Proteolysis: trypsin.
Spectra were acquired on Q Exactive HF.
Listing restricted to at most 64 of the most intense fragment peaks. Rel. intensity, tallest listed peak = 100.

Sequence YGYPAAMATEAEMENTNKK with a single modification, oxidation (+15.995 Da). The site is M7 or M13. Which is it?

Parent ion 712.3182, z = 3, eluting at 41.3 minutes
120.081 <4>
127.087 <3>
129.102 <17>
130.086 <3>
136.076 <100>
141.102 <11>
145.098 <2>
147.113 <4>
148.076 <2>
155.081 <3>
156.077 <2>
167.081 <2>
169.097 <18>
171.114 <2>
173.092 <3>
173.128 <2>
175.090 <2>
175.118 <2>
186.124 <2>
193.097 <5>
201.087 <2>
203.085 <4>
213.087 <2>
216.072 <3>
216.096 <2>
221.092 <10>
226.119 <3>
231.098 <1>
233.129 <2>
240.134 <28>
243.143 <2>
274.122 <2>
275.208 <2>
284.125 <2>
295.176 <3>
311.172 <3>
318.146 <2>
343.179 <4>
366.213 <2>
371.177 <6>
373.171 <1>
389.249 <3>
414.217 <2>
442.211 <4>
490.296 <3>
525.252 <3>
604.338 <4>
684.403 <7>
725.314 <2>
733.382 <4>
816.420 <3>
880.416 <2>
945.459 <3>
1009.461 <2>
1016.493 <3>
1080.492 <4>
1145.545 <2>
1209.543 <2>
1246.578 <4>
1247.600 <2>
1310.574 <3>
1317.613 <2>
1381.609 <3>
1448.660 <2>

Site assignment: M13 (YGYPAAMATEAEM(ox)ENTNKK). The fragment evidence, y9 at 1080.492, y11 at 1310.574 and y12 at 1381.609, agrees with M13 but not with M7.

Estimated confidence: secure, 99%
Fragment assignments:
imm. Y: 136.076
internal PAA: 240.134
internal PA: 169.097
y1-H2O: 129.102
internal PA-CO: 141.102
b2: 221.092
a2: 193.097
y5: 604.338
y6: 733.382
internal PAAMA: 442.211
internal AM: 203.085
y1: 147.113
y9: 1080.492
y4: 490.296
y1-NH3: 130.086
y9-CH4SO: 1016.493
y7-CH4SO: 816.420
y8-CH4SO: 945.459
y11: 1310.574
y12: 1381.609
y3: 389.249
internal AT: 173.092
internal AT-H2O: 155.081
internal AAM: 274.122
y10-CH4SO: 1145.545
y8: 1009.461
y7: 880.416
internal AM-CO: 175.090
y2: 275.208
internal EA: 201.087
internal NT: 216.096
y13-CH4SO: 1448.660
internal GYP: 318.146
internal TE-H2O: 213.087
internal NK: 243.143
y10: 1209.543
internal AT-CO: 145.098
internal ATEA: 373.171
internal TE: 231.098